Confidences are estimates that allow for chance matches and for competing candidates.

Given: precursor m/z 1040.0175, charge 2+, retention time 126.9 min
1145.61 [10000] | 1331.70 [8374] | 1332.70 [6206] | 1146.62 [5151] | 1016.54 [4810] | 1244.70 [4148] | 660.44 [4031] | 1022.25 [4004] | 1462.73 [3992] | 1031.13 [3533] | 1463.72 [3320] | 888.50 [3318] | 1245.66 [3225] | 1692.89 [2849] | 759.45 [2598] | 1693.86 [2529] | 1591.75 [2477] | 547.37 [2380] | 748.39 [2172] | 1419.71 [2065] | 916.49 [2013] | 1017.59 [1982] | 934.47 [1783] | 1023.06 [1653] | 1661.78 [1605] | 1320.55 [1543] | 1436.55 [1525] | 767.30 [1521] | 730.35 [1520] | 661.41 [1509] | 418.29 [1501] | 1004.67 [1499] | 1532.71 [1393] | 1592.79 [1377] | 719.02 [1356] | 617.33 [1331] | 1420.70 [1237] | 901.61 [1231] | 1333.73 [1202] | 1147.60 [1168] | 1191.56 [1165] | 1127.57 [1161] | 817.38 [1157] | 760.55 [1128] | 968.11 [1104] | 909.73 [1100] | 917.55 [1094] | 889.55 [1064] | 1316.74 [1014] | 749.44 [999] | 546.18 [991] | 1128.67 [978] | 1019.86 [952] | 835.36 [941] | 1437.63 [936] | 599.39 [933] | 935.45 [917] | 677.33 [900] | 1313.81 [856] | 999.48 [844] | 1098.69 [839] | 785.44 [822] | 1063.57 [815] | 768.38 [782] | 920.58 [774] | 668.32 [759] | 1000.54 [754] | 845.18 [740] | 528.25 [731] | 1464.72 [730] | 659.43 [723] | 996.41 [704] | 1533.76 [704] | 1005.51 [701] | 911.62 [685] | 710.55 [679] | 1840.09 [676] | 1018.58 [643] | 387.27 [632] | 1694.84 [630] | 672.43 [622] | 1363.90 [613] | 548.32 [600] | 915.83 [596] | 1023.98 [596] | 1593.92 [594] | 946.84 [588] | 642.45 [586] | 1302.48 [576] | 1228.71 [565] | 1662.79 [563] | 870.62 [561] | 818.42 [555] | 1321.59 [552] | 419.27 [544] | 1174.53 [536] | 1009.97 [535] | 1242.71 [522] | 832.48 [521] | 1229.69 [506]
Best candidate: APAFTEMSVEQEVLETGIK [0.99]
Modifications: none | Chemical formula: C91H147N21O32S | Monoisotopic mass: 2078.0242 Da | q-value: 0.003 | Stretches of unproven order: P2-A3, T16-K19
Fragment ions:
* 387.27 = b4+
* 418.29 = y4+
* 419.27 = y4+ 13C
* 547.37 = y5+
* 548.32 = y5+ 13C
* 599.39 = b6-H2O+
* 617.33 = b6+
* 642.45 = y6-H2O+
* 660.44 = y6+
* 661.41 = y6+ 13C
* 730.35 = b7-H2O+
* 748.39 = b7+
* 749.44 = b7+ 13C
* 759.45 = y7+
* 760.55 = y7+ 13C
* 817.38 = b8-H2O+
* 818.42 = b8-H2O+ 13C
* 835.36 = b8+
* 870.62 = y8-H2O+
* 888.50 = y8+
* 889.55 = y8+ 13C
* 916.49 = b9-H2O+
* 917.55 = b9-H2O+ 13C
* 920.58 = y16++
* 934.47 = b9+
* 935.45 = b9+ 13C
* 1004.67 = y18++
* 1016.54 = y9+
* 1017.59 = y9+ 13C
* 1031.13 = precursor-H2O++
* 1063.57 = b10+
* 1127.57 = y10-H2O+
* 1128.67 = y10-H2O+ 13C
* 1145.61 = y10+
* 1146.62 = y10+ 13C
* 1174.53 = b11-NH3+
* 1191.56 = b11+
* 1244.70 = y11+
* 1245.66 = y11+ 13C
* 1302.48 = b12-H2O+
* 1320.55 = b12+
* 1321.59 = b12+ 13C
* 1331.70 = y12+
* 1332.70 = y12+ 13C
* 1419.71 = b13+
* 1420.70 = b13+ 13C
* 1462.73 = y13+
* 1463.72 = y13+ 13C
* 1532.71 = b14+
* 1533.76 = b14+ 13C
* 1591.75 = y14+
* 1592.79 = y14+ 13C
* 1661.78 = b15+
* 1662.79 = b15+ 13C
* 1692.89 = y15+
* 1693.86 = y15+ 13C

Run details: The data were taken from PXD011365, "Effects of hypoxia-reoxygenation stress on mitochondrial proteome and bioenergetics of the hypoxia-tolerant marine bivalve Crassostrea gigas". The sample under study is from Magallana gigas. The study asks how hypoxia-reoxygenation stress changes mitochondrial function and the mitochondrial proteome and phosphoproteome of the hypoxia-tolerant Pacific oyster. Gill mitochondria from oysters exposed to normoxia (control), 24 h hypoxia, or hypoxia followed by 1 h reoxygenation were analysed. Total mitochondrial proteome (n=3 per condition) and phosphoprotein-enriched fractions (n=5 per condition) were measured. Experimental condition: material: gill mitochondria; extract: phosphoprotein-enriched mitochondrial proteins. Peptides were produced with trypsin as the protease. The data were collected using CID fragmentation. Low-resolution MS/MS; allow 0.5 m/z on fragment masses.